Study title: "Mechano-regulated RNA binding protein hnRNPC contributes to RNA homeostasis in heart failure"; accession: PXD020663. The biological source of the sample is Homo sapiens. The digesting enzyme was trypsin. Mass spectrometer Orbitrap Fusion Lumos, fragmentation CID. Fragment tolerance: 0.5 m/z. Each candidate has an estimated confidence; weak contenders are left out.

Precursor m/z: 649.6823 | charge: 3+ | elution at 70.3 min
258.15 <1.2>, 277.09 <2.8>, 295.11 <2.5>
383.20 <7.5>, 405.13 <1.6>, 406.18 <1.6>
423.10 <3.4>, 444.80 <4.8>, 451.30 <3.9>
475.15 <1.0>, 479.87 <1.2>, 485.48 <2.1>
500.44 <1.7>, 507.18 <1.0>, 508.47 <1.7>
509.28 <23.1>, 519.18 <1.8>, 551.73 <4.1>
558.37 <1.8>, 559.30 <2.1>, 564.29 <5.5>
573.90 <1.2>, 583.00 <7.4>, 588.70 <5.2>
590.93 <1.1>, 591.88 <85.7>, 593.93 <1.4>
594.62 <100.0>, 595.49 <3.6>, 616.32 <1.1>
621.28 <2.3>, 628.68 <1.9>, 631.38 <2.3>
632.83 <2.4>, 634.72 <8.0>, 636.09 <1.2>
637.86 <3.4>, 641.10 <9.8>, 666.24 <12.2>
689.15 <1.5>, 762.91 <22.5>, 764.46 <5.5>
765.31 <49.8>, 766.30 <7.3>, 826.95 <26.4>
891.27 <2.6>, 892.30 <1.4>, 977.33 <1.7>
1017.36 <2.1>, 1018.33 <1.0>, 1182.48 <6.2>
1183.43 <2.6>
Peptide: [+304.2071]-DVFVPDDK[+304.2071]QEF - very high, 99%
Mods: a TMTpro tag on the N-terminus and a TMTpro tag on K8
Elemental formula: C77[13C]14H137N15[15N]4O27
Theoretical neutral mass: 1946.0282 Da
Precursor error: -1.6 ppm
Bonds covered: 6 of 10
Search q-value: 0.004
Protein's organism: Homo sapiens
Order not fixed by the main ion series: V2-F3, P5-K8
Assigned peaks:
258.15 <1.2> (?), 277.09 <2.8> (y2-H2O), 295.11 <2.5> (y2)
383.20 <7.5> (?), 405.13 <1.6> (?), 406.18 <1.6> (?)
423.10 <3.4> (y3), 444.80 <4.8> (?), 451.30 <3.9> (?)
475.15 <1.0> (?), 479.87 <1.2> (?), 485.48 <2.1> (?)
500.44 <1.7> (?), 507.18 <1.0> (?), 508.47 <1.7> (?)
509.28 <23.1> (?), 519.18 <1.8> (?), 551.73 <4.1> (?)
558.37 <1.8> (?), 559.30 <2.1> (?), 564.29 <5.5> (?)
573.90 <1.2> (?), 583.00 <7.4> (?), 588.70 <5.2> (?)
590.93 <1.1> (?), 591.88 <85.7> (y7++), 593.93 <1.4> (?)
594.62 <100.0> (?), 595.49 <3.6> (?), 616.32 <1.1> (?)
621.28 <2.3> (?), 628.68 <1.9> (?), 631.38 <2.3> (?)
632.83 <2.4> (?), 634.72 <8.0> (?), 636.09 <1.2> (?)
637.86 <3.4> (?), 641.10 <9.8> (y8++), 666.24 <12.2> (b3)
689.15 <1.5> (?), 762.91 <22.5> (b8++), 764.46 <5.5> (y10++)
765.31 <49.8> (b4), 766.30 <7.3> (b4 isotope), 826.95 <26.4> (b9++)
891.27 <2.6> (b10++), 892.30 <1.4> (?), 977.33 <1.7> (?)
1017.36 <2.1> (?), 1018.33 <1.0> (?), 1182.48 <6.2> (y7)
1183.43 <2.6> (y7 isotope)